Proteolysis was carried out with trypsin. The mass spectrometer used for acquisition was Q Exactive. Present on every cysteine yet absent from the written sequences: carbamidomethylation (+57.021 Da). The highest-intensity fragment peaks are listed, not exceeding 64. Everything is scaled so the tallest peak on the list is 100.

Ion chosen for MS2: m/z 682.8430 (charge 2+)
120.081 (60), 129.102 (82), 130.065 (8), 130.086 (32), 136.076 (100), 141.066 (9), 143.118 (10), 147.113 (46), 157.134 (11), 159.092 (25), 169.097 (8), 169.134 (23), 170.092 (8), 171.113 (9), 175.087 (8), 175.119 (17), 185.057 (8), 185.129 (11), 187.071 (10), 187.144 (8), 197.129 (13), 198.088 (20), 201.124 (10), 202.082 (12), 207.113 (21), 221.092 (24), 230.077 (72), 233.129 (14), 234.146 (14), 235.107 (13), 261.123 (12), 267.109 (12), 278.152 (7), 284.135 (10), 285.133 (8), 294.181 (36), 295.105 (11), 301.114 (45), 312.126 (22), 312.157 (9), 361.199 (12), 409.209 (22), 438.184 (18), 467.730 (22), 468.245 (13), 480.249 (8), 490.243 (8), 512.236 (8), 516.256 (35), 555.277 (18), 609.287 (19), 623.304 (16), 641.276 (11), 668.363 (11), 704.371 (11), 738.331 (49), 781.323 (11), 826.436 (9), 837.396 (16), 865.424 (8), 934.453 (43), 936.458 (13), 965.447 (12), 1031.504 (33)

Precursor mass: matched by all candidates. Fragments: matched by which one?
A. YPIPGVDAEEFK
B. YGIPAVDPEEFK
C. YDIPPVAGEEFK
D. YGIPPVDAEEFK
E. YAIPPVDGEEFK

D - YGIPPVDAEEFK.

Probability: 0.99
Annotated peaks: [(120.08, "imm(F)"), (129.10, "y1-H2O"), (130.09, "y1-NH3"), (136.08, "imm(Y)"), (147.11, "y1"), (221.09, "b2"), (294.18, "y2"), (312.16, "PVD internal"), (409.21, "PPVD internal"), (467.73, "y8++"), (480.25, "PPVDA internal"), (512.24, "PVDAE internal"), (516.26, "y9++"), (609.29, "PPVDAE internal"), (623.30, "y5"), (641.28, "PVDAEE internal"), (738.33, "y6"), (837.40, "y7"), (934.45, "y8"), (1031.50, "y9")]